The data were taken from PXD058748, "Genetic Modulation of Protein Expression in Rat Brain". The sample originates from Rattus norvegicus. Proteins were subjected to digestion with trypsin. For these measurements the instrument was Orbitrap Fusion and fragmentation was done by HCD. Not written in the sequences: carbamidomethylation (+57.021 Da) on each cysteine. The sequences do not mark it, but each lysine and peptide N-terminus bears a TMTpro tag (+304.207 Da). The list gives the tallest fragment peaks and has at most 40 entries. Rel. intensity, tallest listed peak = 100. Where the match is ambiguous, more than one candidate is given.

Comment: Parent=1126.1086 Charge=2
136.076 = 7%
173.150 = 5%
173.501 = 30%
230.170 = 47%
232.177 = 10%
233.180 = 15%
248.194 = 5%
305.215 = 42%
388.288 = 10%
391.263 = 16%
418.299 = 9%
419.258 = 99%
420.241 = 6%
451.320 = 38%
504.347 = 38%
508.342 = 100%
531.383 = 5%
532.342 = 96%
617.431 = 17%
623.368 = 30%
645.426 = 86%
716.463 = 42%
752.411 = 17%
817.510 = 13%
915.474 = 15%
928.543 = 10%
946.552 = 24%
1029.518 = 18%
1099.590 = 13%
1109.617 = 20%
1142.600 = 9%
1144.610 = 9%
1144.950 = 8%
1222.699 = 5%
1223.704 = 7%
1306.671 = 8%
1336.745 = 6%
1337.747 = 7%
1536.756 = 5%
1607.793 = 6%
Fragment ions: 451.320: y1+ +K, 508.342: y2+ +G, 623.368: y3+ +D, 752.411: y4+ +E, 915.474: y5+ +Y, 1029.518: y6+ +N, 1142.600: y7+ +L, 419.258: b1+ +N, 532.342: b2+ +L, 645.426: b3+ +I, 716.463: b4+ +A, 817.510: b5+ +T, 946.552: b6+ +E, 1109.617: b7+ +Y, 1222.699: b8+ +L, 1336.745: b9+ +N, 928.543: b6-H2O+, 391.263: a1+, 504.347: a2+, 617.431: a3+, 136.076: Imm-Y, 305.215: cleaved tag, 1223.704: b8+ iso1, 1337.747: b9+ iso1
Match: NLIATEYLNYEDGK 0.99
Modifications: only the fixed ones | Bonds covered: 13 of 13 | Protein's organism: Rattus norvegicus | Observed mass: 2250.203 Da | Residues the ladder does not order: none